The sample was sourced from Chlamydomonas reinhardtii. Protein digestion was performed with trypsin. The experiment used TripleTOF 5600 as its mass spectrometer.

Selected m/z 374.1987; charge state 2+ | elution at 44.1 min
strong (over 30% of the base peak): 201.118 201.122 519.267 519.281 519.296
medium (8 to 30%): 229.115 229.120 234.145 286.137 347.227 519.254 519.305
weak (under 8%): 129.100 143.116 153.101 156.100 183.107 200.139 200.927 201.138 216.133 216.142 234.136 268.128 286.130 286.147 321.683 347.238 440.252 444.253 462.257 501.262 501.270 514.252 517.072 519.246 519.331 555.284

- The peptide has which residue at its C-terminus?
  K, that is, lysine.

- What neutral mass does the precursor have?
  Subtract 1.00728 from the m/z and multiply the result by 2: 746.383 Da.

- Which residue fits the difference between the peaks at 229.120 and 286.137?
  Here the gap is 57.017, a match for glycine (G) with its residue mass of 57.021.

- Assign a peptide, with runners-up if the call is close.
  DIGDLSK
Assignment confidence: highly likely, 95%

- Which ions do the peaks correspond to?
  201.122  a_2
216.133  y_2-H2O
229.120  b_2
234.145  y_2
268.128  b_3-H2O
286.137  b_3
347.227  y_3
444.253  y_4-H2O
462.257  y_4
501.270  y_5-H2O
514.252  b_5
519.281  y_5

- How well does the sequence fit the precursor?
  Compared with the calculated m/z (374.1978), the error amounts to +2.4 ppm.

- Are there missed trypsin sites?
  It has none.

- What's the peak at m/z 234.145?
  The ion at m/z 234.145 is y_2, corresponding to the last 2 residues (SK), charge 1+.